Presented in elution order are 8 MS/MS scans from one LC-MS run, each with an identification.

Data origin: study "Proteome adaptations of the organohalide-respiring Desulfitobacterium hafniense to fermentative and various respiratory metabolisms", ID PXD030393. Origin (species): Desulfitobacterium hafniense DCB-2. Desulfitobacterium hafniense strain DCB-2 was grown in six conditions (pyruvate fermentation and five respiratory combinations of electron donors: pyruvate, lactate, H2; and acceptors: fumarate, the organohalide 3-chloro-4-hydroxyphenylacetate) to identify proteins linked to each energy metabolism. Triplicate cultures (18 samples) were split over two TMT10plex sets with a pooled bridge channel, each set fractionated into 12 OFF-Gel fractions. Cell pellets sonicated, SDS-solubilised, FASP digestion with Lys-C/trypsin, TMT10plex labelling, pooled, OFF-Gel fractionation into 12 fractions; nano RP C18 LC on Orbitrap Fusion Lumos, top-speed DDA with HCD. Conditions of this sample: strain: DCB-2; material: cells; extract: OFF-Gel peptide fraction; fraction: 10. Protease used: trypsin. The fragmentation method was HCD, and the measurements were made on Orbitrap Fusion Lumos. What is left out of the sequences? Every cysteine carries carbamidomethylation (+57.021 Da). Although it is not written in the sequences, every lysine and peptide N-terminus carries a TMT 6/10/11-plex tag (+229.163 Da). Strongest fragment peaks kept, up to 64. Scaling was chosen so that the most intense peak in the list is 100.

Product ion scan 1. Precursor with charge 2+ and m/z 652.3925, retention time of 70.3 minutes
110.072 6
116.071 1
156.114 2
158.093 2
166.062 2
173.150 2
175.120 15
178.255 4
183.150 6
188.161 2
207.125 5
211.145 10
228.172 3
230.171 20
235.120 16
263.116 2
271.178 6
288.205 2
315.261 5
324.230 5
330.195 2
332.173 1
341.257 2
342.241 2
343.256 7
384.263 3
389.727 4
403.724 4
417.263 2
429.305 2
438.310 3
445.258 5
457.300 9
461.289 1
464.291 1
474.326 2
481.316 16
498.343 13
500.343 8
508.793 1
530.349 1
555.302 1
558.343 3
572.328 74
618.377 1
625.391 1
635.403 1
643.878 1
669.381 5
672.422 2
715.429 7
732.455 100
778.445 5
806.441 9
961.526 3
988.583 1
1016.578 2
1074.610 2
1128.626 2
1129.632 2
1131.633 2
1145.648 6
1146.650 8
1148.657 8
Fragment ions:
  110.072 immonium H
  158.093 y1-NH3+
  175.120 y1+
  183.150 internal PL-CO
  207.125 internal PH-CO
  211.145 internal PL
  230.171 cleaved tag
  235.120 internal PH
  271.178 y2-NH3+
  288.205 y2+
  315.261 a1+
  324.230 internal PLL
  332.173 internal PHP
  343.256 b1+
  384.263 y3-NH3+
  403.724 b5++
  429.305 a2+
  445.258 internal PHPL
  457.300 b2+
  461.289 internal HPLL
  481.316 y4-NH3+
  498.343 y4+
  508.793 b7++
  555.302 b3-NH3+
  558.343 internal PHPLL
  572.328 b3+
  618.377 y5-NH3+
  635.403 y5+
  643.878 prec-NH3++
  669.381 b4+
  715.429 y6-NH3+
  732.455 y6+
  778.445 a5+
  806.441 b5+
  961.526 y8+
  988.583 a7+
  1016.578 b7+
Proposed peptides: {"LNDPHPLLR": "99%"}
Modifications: only the fixed ones
Molecular formula: C56[13C]4H99N16[15N]O15
Share of listed intensity explained: 83%
Species: Desulfitobacterium hafniense

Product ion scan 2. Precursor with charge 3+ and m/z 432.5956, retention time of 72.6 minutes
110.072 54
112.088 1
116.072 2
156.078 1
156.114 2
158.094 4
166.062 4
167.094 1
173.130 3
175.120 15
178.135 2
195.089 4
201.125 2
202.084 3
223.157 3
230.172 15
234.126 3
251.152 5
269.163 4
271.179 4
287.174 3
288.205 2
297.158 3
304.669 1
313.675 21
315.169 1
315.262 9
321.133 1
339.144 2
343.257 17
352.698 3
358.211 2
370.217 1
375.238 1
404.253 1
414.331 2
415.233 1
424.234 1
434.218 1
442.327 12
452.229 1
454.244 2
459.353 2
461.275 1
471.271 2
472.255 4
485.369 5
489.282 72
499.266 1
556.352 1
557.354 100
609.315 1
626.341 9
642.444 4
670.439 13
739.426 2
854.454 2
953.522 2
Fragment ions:
  110.072 immonium H
  112.088 immonium R-NH3
  158.094 y1-NH3+
  167.094 internal HG-CO
  173.130 internal SI-CO
  175.120 y1+
  195.089 internal HG
  201.125 internal SI
  202.084 internal GGS
  223.157 internal LH-CO
  230.172 cleaved tag
  251.152 internal LH
  271.179 y2-NH3+
  288.205 y2+
  304.669 y6-H2O++
  313.675 y6++
  315.169 internal GGSI
  315.262 a1+
  339.144 internal HGGS
  343.257 b1+
  358.211 y3-NH3+
  370.217 y7++
  375.238 y3+
  404.253 b5++
  414.331 a2+
  415.233 y4-NH3+
  442.327 b2+
  461.275 b7++
  471.271 y5-H2O+
  472.255 y5-NH3+
  489.282 y5+
  557.354 b3+
  609.315 y6-NH3+
  626.341 y6+
  642.444 a4+
  670.439 b4+
  739.426 y7+
  854.454 y8+
  953.522 y9+
Proposed peptides: {"IVDLHGGSIR": "99%"}
Modifications: only the fixed ones
Molecular formula: C54[13C]4H99N16[15N]O16
Share of listed intensity explained: 91%
Species: Desulfitobacterium hafniense

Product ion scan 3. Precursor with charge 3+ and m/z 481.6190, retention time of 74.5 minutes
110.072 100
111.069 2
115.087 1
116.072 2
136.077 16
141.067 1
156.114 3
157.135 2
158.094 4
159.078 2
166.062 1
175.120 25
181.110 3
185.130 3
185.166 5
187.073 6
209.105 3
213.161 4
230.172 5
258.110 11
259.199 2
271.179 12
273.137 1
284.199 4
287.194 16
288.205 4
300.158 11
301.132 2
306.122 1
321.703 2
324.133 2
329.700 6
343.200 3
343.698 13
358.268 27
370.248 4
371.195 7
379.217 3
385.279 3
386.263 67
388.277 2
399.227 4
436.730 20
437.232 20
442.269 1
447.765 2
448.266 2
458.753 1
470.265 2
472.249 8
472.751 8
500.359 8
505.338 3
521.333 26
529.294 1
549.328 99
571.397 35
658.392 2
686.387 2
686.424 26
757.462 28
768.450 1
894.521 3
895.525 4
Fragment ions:
  110.072 immonium H
  136.077 immonium Y
  157.135 internal AL-CO
  158.094 y1-NH3+
  159.078 internal AD-CO
  175.120 y1+
  181.110 internal HA-CO
  185.130 internal AL
  185.166 internal LV-CO
  187.073 internal AD
  209.105 internal HA
  213.161 internal LV
  230.172 cleaved tag
  258.110 internal ADA
  259.199 a1+
  271.179 y2-NH3+
  273.137 internal YH-CO
  284.199 internal ALV
  287.194 b1+
  288.205 y2+
  300.158 internal DAL
  301.132 internal YH
  324.133 internal HAD
  343.698 b4++
  358.268 a2+
  370.248 y3-NH3+
  371.195 internal ADAL
  379.217 b5++
  386.263 b2+
  399.227 internal DALV
  436.730 b6++
  437.232 b6++ isotope
  447.765 y8++
  448.266 y8++ isotope
  472.249 b7++
  472.751 b7++ isotope
  500.359 y4+
  521.333 a3+
  529.294 y9++
  549.328 b3+
  571.397 y5+
  658.392 a4+
  686.387 b4+
  686.424 y6+
  757.462 y7+
  894.521 y8+
  895.525 y8+ isotope
Proposed peptides: {"GVYHADALVIR": "99%"}
Modifications: only the fixed ones
Molecular formula: C63[13C]4H108N17[15N]O17
Share of listed intensity explained: 94%
Species: Desulfitobacterium hafniense

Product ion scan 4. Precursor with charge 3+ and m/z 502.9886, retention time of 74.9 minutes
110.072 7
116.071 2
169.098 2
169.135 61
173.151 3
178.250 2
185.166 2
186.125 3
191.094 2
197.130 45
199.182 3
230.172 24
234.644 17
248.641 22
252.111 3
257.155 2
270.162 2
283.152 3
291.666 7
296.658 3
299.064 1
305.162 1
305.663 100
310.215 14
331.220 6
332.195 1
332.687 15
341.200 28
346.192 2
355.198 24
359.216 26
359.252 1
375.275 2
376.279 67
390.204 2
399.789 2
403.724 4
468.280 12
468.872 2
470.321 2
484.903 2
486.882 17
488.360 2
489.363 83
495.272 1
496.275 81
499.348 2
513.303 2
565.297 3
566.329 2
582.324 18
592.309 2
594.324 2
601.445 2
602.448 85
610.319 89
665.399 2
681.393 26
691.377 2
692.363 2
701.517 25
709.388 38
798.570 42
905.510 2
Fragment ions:
  110.072 immonium H
  169.135 internal VP-CO
  197.130 internal VP
  230.172 cleaved tag
  248.641 b2++
  252.111 internal HN
  296.658 b3-H2O++
  305.663 b3++
  310.215 internal PVI
  331.220 a1+
  346.192 b4-H2O++
  355.198 b4++
  359.216 b1+
  359.252 y1-NH3+
  376.279 y1+
  399.789 y5++
  403.724 b5++
  468.280 a2+
  489.363 y2+
  496.275 b2+
  582.324 a3+
  592.309 b3-H2O+
  602.448 y3+
  610.319 b3+
  681.393 a4+
  691.377 b4-H2O+
  692.363 b4-NH3+
  701.517 y4+
  709.388 b4+
  798.570 y5+
  905.510 b6+
Proposed peptides: {"EHNVPVIIK": "99%"}
Modifications: only the fixed ones
Molecular formula: C64[13C]8H121N15[15N]2O17
Share of listed intensity explained: 87%
Species: Desulfitobacterium hafniense

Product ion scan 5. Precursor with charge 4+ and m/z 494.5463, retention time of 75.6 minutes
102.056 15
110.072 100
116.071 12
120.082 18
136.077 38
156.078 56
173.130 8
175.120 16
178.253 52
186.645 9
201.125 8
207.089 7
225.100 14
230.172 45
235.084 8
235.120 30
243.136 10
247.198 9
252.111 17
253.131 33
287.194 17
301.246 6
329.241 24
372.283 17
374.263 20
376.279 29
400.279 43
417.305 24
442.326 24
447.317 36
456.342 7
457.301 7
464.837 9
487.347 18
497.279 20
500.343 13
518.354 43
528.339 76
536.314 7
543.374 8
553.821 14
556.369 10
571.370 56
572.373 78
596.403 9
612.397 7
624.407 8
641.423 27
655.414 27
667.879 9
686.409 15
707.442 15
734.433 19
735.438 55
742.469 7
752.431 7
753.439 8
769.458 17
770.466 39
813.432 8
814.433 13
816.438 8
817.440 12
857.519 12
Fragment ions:
  102.056 immonium E
  110.072 immonium H
  230.172 cleaved tag
  287.194 b1+
  372.283 a2+
  376.279 y1+
  400.279 b2+
  447.317 y2+
  497.279 y7++
  500.343 a3+
  518.354 y3+
  528.339 b3+
  553.821 y8++
  641.423 b4+
  655.414 y4+
  667.879 y10++
  742.469 a5+
  752.431 y5-NH3+
  753.439 b5-NH3+
  769.458 y5+
  770.466 b5+
Proposed peptides: {"GIQLEVLSHNHAAK": "99%"}
Modifications: only the fixed ones
Molecular formula: C82[13C]8H149N23[15N]2O24
Share of listed intensity explained: 43%
Species: Desulfitobacterium hafniense

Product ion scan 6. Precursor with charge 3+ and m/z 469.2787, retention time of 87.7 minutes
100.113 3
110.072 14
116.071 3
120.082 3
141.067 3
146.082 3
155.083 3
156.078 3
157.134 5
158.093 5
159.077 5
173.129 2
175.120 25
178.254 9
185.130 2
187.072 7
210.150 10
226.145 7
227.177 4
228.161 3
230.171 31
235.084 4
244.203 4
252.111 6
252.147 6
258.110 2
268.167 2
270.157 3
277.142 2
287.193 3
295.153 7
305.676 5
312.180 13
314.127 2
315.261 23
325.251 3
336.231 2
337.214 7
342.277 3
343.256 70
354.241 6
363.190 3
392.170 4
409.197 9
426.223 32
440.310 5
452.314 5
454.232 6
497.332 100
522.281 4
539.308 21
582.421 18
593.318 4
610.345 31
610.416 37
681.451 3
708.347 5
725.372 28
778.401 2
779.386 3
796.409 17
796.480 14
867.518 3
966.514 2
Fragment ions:
  110.072 immonium H
  155.083 internal PG
  157.134 internal LA-CO
  158.093 y1-NH3+
  159.077 internal AD-CO
  175.120 y1+
  185.130 internal LA
  187.072 internal AD
  230.171 cleaved tag
  252.111 internal NH
  258.110 internal ADA
  268.167 internal PGL
  270.157 y4++
  295.153 y2-NH3+
  305.676 y5++
  312.180 y2+
  315.261 a1+
  343.256 b1+
  363.190 y6++
  409.197 y3-NH3+
  426.223 y3+
  440.310 b2+
  454.232 internal PGLAD
  497.332 b3+
  522.281 y4-NH3+
  539.308 y4+
  582.421 a4+
  593.318 y5-NH3+
  610.345 y5+
  610.416 b4+
  681.451 b5+
  708.347 y6-NH3+
  725.372 y6+
  778.401 y7-H2O+
  779.386 y7-NH3+
  796.409 y7+
  796.480 b6+
  867.518 b7+
  966.514 y9+
Proposed peptides: {"IPGLADALNHR": "99%"}
Modifications: only the fixed ones
Molecular formula: C59[13C]4H105N18[15N]O17
Share of listed intensity explained: 85%
Species: Desulfitobacterium hafniense

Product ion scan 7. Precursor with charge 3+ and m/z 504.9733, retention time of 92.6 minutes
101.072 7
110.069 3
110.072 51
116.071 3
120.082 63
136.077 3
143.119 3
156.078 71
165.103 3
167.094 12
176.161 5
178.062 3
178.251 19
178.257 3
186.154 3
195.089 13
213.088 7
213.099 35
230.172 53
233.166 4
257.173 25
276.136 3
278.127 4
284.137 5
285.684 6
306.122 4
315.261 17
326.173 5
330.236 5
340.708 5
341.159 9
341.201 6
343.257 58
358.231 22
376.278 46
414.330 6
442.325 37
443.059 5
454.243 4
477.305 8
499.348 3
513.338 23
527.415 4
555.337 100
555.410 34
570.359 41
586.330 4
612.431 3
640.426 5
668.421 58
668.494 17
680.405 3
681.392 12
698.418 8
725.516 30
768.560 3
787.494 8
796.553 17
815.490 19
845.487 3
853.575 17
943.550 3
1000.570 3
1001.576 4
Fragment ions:
  101.072 immonium Q
  110.072 immonium H
  120.082 immonium F
  167.094 internal GH-CO
  195.089 internal GH
  213.088 internal PD
  230.172 cleaved tag
  257.173 y2++
  276.136 internal FQ
  285.684 y3++
  315.261 a1+
  326.173 internal PDL
  341.201 y4-NH3++
  343.257 b1+
  376.278 y1+
  513.338 y2+
  555.337 b3+
  570.359 y3+
  640.426 a4+
  668.421 b4+
  680.405 y4-H2O+
  681.392 y4-NH3+
  698.418 y4+
  787.494 a5+
  815.490 b5+
  845.487 y5+
  943.550 b6+
  1000.570 b7+
Proposed peptides: {"LPDLFQGHK": "99%"}
Modifications: only the fixed ones
Molecular formula: C65[13C]8H115N15[15N]2O17
Share of listed intensity explained: 62%
Species: Desulfitobacterium hafniense

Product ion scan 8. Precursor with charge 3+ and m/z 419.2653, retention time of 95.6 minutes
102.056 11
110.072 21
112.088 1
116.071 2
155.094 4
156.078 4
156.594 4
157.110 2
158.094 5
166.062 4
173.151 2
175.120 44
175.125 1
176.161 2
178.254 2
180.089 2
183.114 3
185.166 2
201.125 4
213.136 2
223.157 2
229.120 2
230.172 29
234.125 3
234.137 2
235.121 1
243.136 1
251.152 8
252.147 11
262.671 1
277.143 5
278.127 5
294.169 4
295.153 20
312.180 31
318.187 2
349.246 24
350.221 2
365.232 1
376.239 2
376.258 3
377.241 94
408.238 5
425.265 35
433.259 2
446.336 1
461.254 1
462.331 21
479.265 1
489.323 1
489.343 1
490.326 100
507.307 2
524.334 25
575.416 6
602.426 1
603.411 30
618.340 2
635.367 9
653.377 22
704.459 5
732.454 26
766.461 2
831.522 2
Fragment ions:
  102.056 immonium E
  110.072 immonium H
  112.088 immonium R-NH3
  156.594 y2++
  157.110 y1-H2O+
  158.094 y1-NH3+
  175.120 y1+
  201.125 internal EV-CO
  213.136 y3++
  223.157 internal IH-CO
  229.120 internal EV
  230.172 cleaved tag
  243.136 internal IE
  251.152 internal IH
  262.671 y4++
  294.169 y2-H2O+
  295.153 y2-NH3+
  312.180 y2+
  318.187 y5-H2O++
  349.246 a1+
  350.221 internal VIH
  377.241 b1+
  408.238 y3-NH3+
  425.265 y3+
  462.331 a2+
  479.265 internal EVIH
  490.326 b2+
  507.307 y4-NH3+
  524.334 y4+
  575.416 a3+
  603.411 b3+
  635.367 y5-H2O+
  653.377 y5+
  704.459 a4+
  732.454 b4+
  766.461 y6+
  831.522 b5+
Proposed peptides: {"FLIEVIHR": "99%"}
Modifications: only the fixed ones
Molecular formula: C57[13C]4H99N14[15N]O13
Share of listed intensity explained: 90%
Species: Desulfitobacterium hafniense